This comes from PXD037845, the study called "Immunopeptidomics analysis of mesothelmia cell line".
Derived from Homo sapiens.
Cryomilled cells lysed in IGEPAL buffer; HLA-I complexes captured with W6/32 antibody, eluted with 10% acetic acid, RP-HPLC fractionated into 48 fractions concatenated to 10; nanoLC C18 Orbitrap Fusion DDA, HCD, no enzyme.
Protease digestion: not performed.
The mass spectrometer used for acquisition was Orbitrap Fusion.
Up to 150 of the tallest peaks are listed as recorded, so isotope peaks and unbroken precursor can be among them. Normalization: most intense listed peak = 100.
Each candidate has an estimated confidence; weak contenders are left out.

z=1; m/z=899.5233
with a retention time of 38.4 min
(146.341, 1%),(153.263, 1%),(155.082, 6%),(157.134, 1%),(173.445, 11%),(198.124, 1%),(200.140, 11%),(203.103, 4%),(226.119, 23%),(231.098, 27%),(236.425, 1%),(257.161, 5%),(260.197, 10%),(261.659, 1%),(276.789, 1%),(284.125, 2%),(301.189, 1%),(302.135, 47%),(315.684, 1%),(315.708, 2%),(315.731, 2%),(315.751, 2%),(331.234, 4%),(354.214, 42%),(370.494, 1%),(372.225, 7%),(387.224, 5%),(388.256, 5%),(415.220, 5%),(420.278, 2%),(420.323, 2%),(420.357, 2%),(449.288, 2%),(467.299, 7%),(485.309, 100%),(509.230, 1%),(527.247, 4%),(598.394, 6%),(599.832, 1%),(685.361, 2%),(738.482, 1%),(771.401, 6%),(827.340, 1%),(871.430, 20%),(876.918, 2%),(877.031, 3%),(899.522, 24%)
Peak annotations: 155.082 internal-PG, 200.140 internal-AK, 203.103 a2, 226.119 internal-PGA, 231.098 b2, 257.161 internal-GAK, 260.197 y2, 302.135 b3, 331.234 y3, 354.214 internal-PGAK, 387.224 a4, 388.256 y4, 415.220 b4, 485.309 y5, 598.394 y6, 899.522 p
Call: TEAIPGAKI
P(correct): 99%
Modified residues: none
Calculated monoisotopic mass: 898.5124 Da
Error: +4.0 ppm
Cleavages seen: 6 of 8
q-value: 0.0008